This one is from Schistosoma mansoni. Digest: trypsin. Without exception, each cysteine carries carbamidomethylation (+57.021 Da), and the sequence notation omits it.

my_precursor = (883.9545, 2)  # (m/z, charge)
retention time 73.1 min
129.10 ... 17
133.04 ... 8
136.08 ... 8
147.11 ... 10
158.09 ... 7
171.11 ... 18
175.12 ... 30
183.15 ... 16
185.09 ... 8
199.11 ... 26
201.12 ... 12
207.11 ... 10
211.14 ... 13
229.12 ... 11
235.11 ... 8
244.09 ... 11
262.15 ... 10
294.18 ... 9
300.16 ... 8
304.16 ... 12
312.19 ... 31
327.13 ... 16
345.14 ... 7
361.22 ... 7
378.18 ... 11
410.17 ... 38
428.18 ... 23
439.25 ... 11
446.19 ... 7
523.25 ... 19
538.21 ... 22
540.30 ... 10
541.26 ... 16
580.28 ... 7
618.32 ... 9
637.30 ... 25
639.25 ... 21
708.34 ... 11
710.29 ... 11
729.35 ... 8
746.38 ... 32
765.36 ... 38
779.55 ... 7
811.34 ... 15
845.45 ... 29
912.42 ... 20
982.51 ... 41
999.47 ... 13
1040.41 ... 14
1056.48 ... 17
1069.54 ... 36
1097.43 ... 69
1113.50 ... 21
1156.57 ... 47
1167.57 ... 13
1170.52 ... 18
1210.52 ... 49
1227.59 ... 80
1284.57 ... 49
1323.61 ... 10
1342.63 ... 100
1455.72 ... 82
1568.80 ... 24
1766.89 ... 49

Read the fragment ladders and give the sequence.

The neutral mass calculated from the precursor m/z 883.9545 and charge 2+ is 1765.894 Da.

y series, reading in from the C-terminus, initial value water plus a proton (19.018):
y1 175.12: +156.10 = R
y2 262.15: +87.03 = S
y3 361.22: +99.07 = V
y5 618.32: +257.10 = a gap (could be A + W, or C(+57.02) + P, or E + Q, in either order)
y6 746.38: +128.06 = Q
y7 845.45: +99.07 = V
y8 982.51: +137.06 = H
y9 1069.54: +87.03 = S
y10 1156.57: +87.03 = S
y11 1227.59: +71.02 = A
y12 1342.63: +115.04 = D
y13 1455.72: +113.09 = L/I
y14 1568.80: +113.08 = L/I
Difference between MH+ and the last y ion: 198.10 = a gap (could be P + T, in either order)

Reading the b ions from the N-terminus, with a proton (1.007) as the start:
b2 199.11: +198.10 = a gap (could be P + T, in either order)
b3 312.19: +113.08 = L/I
b5 540.30: +228.11 = a gap (could be D + L/I, or E + V, or M + P, in either order)

From these steps alone: {198.10}LLDASSHVQ{257.10}VSR. I and L are not distinguished.

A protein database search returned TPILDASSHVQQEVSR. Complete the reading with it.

198.10 = TP (calculated 198.100)
257.10 = QE (calculated 257.101)
Its calculated mass is 1765.896 Da, and the precursor gives 1765.894.

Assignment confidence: high, 99%
Fragment annotation: y1 = 175.12; y2 = 262.15; y3 = 361.22; y5 = 618.32; y6 = 746.38; y7 = 845.45; y8 = 982.51; y9 = 1069.54; y10 = 1156.57; y11 = 1227.59; y12 = 1342.63; y13 = 1455.72; y14 = 1568.80; b2 = 199.11; b3 = 312.19; b5 = 540.30; y1-NH3 = 158.09; y6-NH3 = 729.35; b3-H2O = 294.18; a2 = 171.11; int(PI-CO) = 183.15; int(LD-CO) = 201.12; int(PI) = 211.14; int(LD) = 229.12; int(LDA) = 300.16; int(PILD) = 439.25